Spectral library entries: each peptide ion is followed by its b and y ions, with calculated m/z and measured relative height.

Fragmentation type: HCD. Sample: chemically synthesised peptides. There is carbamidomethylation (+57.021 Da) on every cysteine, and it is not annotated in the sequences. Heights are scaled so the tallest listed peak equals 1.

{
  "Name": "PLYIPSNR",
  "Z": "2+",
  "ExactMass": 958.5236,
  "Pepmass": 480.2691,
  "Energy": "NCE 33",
  "mz_values": [175.119,211.144,237.127,289.162,374.207,376.194,473.247,487.292,584.344,586.331,749.394,862.478],
  "intensity_values": [0.172,0.528,0.017,0.024,0.309,0.023,0.851,0.015,0.020,0.266,1.000,0.350],
  "annotation": ["y1","b2","y4++","y2","b3","y3","y4","b4","b5","y5","y6","y7"]
}

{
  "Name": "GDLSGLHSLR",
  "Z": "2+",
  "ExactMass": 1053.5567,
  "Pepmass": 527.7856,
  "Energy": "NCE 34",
  "mz_values": [173.056,175.119,286.140,288.203,313.193,341.703,375.235,385.219,430.193,440.730,441.761,512.294,625.378,682.399,769.432,882.516],
  "intensity_values": [0.117,0.683,0.167,0.168,0.054,0.107,0.424,0.324,0.208,0.032,0.098,0.454,0.127,0.577,1.000,0.106],
  "annotation": ["b2","y1","b3","y2","y5++","y6++","y3","y7++","b5","b9++","y8++","y4","y5","y6","y7","y8"]
}

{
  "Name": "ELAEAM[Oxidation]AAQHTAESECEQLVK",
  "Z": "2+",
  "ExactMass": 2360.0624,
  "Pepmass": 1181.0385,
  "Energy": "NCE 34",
  "mz_values": [147.113,243.134,246.181,359.265],
  "intensity_values": [1.000,0.886,0.639,0.831],
  "annotation": ["y1","b2","y2","y3"]
}

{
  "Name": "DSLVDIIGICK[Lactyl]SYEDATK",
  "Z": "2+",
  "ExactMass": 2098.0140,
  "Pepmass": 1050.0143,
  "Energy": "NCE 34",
  "mz_values": [147.113,203.066,248.160,316.150,319.198,415.219,434.225,530.246,563.267,643.330,643.837,726.330,728.853,813.362,813.435,1013.479,1343.615],
  "intensity_values": [0.206,0.296,0.266,1.000,0.245,0.543,0.406,0.746,0.364,0.209,0.036,0.337,0.067,0.578,0.049,0.259,0.181],
  "annotation": ["y1","b2","y2","b3","y3","b4","y4","b5","y5","b6","b11++","y6","y12++","y7","b8","y8","y11"]
}

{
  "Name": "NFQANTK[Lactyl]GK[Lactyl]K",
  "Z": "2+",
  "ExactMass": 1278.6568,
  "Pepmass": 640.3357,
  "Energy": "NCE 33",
  "mz_values": [147.113,262.119,347.229,390.177,404.250,445.751,461.214,509.780,583.314,604.366,676.305,705.414,819.457,890.494,1018.553,1165.621],
  "intensity_values": [0.147,0.236,0.121,0.277,0.462,0.013,0.064,0.020,0.109,0.217,0.016,0.231,0.463,1.000,0.542,0.016],
  "annotation": ["y1","b2","y2","b3","y3","y7++","b4","y8++","y9++","y4","b6","y5","y6","y7","y8","y9"]
}

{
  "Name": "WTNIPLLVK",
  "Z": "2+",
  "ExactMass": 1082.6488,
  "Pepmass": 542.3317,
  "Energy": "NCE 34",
  "mz_values": [147.113,246.181,285.205,288.134,359.265,402.177,472.349,569.402,682.486,725.398,796.529,897.577],
  "intensity_values": [0.214,0.169,0.021,0.142,0.131,0.064,0.061,1.000,0.115,0.016,0.394,0.374],
  "annotation": ["y1","y2","y5++","b2","y3","b3","y4","y5","y6","b6","y7","y8"]
}

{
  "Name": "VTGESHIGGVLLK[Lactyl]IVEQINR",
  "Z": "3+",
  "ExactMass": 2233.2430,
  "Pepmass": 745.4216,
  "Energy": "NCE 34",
  "mz_values": [175.119,201.123,258.145,289.162,387.187,402.246,419.706,469.241,525.783,530.305,536.311,582.325,592.854,611.278,659.347,682.383,724.362,738.925,758.416,781.384,838.405,871.500,937.474,1017.571,1050.558,1068.095,1071.616,1163.642,1184.700,1297.784,1363.758,1476.842,1510.895],
  "intensity_values": [0.133,0.084,0.010,0.175,0.010,0.135,0.014,0.021,0.026,0.309,0.021,0.021,0.010,0.120,0.573,0.069,0.201,0.016,1.000,0.037,0.180,0.874,0.447,0.020,0.454,0.019,0.369,0.514,0.139,0.018,0.206,0.038,0.031],
  "annotation": ["y1","b2","b3","y2","b4","y3","b9++","b10++","b11++","y4","y8++","b12++","y9++","b6","y5","b13++","b7","b14++","y6","b8","b9","y7","b10","y18++","b11","y19++","y8","b12","y9","y10","b13","b14","y13"]
}

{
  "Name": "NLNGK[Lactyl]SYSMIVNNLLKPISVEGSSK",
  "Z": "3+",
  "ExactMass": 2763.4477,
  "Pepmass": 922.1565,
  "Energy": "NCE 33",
  "mz_values": [147.113,228.134,234.145,342.177,378.198,399.199,507.241,693.341,806.425,903.478,1031.573,1040.061,1083.577,1144.657,1371.784,1485.827,1584.896],
  "intensity_values": [0.157,0.404,0.076,0.137,0.176,0.070,0.106,0.078,0.225,1.000,0.287,0.233,0.349,0.236,0.131,0.152,0.168],
  "annotation": ["y1","b2","y2","b3","y4","b4","y5","y7","y8","y9","y10","y19++","y20++","y11","y13","y14","y15"]
}

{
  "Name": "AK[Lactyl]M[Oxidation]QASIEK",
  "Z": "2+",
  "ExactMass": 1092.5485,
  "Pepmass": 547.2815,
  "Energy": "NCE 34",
  "mz_values": [147.113,272.160,276.155,338.187,389.239,419.196,476.271,511.763,547.309,675.367,822.403],
  "intensity_values": [0.670,0.773,0.307,0.162,0.114,0.072,0.365,0.340,0.283,0.315,1.000],
  "annotation": ["y1","b2","y2","y6++","y3","b3","y4","y8++","y5","y6","y7"]
}